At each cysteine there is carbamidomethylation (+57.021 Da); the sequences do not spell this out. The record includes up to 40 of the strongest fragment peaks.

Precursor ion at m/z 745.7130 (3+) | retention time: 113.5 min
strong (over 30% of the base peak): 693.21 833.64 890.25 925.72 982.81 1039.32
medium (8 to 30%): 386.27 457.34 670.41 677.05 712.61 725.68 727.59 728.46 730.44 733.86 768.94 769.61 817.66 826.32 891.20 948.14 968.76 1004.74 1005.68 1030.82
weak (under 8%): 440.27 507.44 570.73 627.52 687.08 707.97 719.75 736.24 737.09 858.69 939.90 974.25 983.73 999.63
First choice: SALNALELAVLSADNDKDGYR
Estimated probability: 0.90
PTMs: none; Backbone bonds with an ion: 7 of 20; Source protein: Replication-associated recombination protein A (NWMN_1529, A0A0H3KD45); Residues: 196-216; Protein's organism: Staphylococcus aureus; Measured neutral mass: 2234.117 Da; Residues the ladder does not order: S1-A2, L3-N4, V10-R21
What each peak is:
- 386.27: b4
- 440.27: b5-NH3
- 457.34: b5
- 677.05: y12(2+)
- 693.21: y19(3+)
- 712.61: y13(2+)
- 768.94: y14(2+)
- 833.64: y15(2+)
- 890.25: y16(2+)
- 925.72: y17(2+)
- 1039.32: y19(2+)

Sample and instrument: The sample was obtained from Staphylococcus aureus subsp. aureus str. Newman. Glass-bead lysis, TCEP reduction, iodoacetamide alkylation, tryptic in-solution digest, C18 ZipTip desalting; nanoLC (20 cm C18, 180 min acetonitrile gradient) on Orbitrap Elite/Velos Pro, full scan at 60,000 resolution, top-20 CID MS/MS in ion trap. Protease for the digest: trypsin. Peptides were fragmented with CID. Fragment masses are of low resolution, good to about 0.5 m/z.